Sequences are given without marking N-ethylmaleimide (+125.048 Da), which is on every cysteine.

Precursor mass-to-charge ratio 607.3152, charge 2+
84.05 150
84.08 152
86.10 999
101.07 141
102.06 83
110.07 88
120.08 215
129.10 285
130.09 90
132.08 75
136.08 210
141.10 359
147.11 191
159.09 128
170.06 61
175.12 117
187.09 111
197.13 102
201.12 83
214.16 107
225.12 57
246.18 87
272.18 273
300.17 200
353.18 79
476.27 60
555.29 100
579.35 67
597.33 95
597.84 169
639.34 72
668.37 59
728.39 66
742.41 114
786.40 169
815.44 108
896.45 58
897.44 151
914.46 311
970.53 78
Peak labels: 84.05 -> imm. E-H2O, 84.08 -> imm. K-NH3, 86.10 -> imm. L/I, 101.07 -> imm. Q, 102.06 -> imm. E, 120.08 -> imm. F, 129.10 -> y1-H2O, 130.09 -> y1-NH3, 136.08 -> imm. Y, 147.11 -> y1, 159.09 -> imm. W, 201.12 -> internal-TV, 246.18 -> y2, 272.18 -> a2, 300.17 -> b2, 476.27 -> y4, 639.34 -> y5, 786.40 -> y6, 896.45 -> y7-H2O, 897.44 -> y7-NH3, 914.46 -> y7
Peptide matches: {"LWQFYETVK": "very strong"}
Molecular formula: C60H84N12O15
Precursor mass error: -1.7 ppm
Intensity explained: 67%
Precursor neutral mass: 1212.616 Da

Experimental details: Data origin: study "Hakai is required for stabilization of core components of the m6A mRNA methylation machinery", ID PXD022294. The sample comes from Drosophila melanogaster. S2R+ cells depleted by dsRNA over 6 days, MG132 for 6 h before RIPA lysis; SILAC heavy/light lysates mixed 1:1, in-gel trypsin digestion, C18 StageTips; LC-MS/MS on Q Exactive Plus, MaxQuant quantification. The digest was prepared with trypsin. Recorded with HCD fragmentation (instrument: Q Exactive Plus).